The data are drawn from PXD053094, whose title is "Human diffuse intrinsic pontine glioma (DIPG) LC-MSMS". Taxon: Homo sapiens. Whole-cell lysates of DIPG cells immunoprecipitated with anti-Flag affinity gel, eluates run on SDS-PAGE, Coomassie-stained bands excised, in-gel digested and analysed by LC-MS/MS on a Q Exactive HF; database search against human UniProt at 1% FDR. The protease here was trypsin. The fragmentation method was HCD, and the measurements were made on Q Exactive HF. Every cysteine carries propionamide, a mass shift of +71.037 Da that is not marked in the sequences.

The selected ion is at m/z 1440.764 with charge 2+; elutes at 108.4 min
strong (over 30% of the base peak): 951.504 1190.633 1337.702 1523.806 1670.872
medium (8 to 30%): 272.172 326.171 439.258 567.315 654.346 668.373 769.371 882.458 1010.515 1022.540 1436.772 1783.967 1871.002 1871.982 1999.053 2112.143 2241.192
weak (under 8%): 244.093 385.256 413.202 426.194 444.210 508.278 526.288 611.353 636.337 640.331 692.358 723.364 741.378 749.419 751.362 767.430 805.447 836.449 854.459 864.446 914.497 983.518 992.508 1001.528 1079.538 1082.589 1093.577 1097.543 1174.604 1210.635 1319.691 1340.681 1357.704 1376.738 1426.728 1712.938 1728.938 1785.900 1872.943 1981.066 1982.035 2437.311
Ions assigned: 1190.633: y11; 951.504: y8; 1337.702: y12; 1670.872: y15; 1523.806: y14; 1871.002: y17; 1436.772: y13; 1999.053: y18; 1022.540: y9; 567.315: PVELQ internal; 1783.967: y16; 668.373: y6; 272.172: y2; 326.171: PVE internal; 882.458: b9; 769.371: b8; 2112.143: y19; 654.346: PVELQS internal; 439.258: PVEL internal; 1010.515: b10; 2241.192: y20; 611.353: y5; 2437.311: y22; 1093.577: y10; 1097.543: b11; 854.459: y7; 1357.704: b13; 385.256: y3; 751.362: b8-H2O; 444.210: b5; 1079.538: b11-H2O; 1210.635: b12; 244.093: b3; 1982.035: y18-NH3; 864.446: b9-H2O; 640.331: b7; 413.202: SPVE internal; 426.194: b5-H2O; 992.508: b10-H2O; 741.378: a8; 836.449: y7-H2O; 1319.691: y12-H2O; 1426.728: b14-H2O; 1340.681: b13-NH3
Assignment: DGALSPVELQSLFSVFPAAPWGPELPR
Certainty: firm, 99%
Other contenders: none found
Modified residues: none
Elemental formula: C135H202N32O38
Theoretical neutral mass: 2879.4858 Da
Matched intensity: 87%
Backbone bonds with an ion: 20 of 26
From protein: Mitochondrial Rho GTPase 2 (RHOT2, Q8IXI1)
Residues: 321-347